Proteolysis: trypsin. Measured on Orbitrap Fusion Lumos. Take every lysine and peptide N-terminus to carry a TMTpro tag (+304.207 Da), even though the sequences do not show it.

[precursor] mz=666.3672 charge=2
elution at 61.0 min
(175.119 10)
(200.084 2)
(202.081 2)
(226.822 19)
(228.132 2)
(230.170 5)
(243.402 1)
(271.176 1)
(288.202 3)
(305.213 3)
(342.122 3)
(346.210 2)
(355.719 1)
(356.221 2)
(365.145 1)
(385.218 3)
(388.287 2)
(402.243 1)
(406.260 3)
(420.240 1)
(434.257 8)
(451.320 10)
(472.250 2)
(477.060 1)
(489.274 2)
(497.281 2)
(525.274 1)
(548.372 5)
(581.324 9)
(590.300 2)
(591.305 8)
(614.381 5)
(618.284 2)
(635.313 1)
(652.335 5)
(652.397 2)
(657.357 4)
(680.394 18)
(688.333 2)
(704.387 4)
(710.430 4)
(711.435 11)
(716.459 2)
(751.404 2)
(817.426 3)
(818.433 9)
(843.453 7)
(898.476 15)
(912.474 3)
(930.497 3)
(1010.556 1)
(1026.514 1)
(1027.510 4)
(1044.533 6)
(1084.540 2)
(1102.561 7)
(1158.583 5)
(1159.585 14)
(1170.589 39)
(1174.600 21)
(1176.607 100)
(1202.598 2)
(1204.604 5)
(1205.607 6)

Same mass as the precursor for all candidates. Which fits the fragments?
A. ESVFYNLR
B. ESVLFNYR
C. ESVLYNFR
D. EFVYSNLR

D, that is, EFVYSNLR. Compare the matched b and y ions: 7 for A, 3 for B, 4 for C and 13 for D.

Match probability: 0.99
Interpreted peaks: 175.119 -> y(1); 271.176 -> y(2)-NH3; 288.202 -> y(2); 305.213 -> whole tag; 365.145 -> int. YSN; 385.218 -> y(3)-NH3; 402.243 -> y(3); 406.260 -> a(1); 434.257 -> b(1); 472.250 -> y(4)-NH3; 489.274 -> y(4); 581.324 -> b(2); 635.313 -> y(5)-NH3; 652.335 -> y(5); 652.397 -> a(3); 657.357 -> precursor-H2O++; 680.394 -> b(3); 751.404 -> y(6); 843.453 -> b(4); 898.476 -> y(7); 912.474 -> b(5)-H2O; 930.497 -> b(5); 1026.514 -> b(6)-H2O; 1027.510 -> b(6)-NH3; 1044.533 -> b(6)
Apparently also in the isolation window: DGNLNLTGQAPYK, 3+, precursor 667.04. Ions: 451.320 -> y(1); 591.305 -> b(3); 614.381 -> y(2); 704.387 -> b(4); 711.435 -> y(3); 818.433 -> b(5)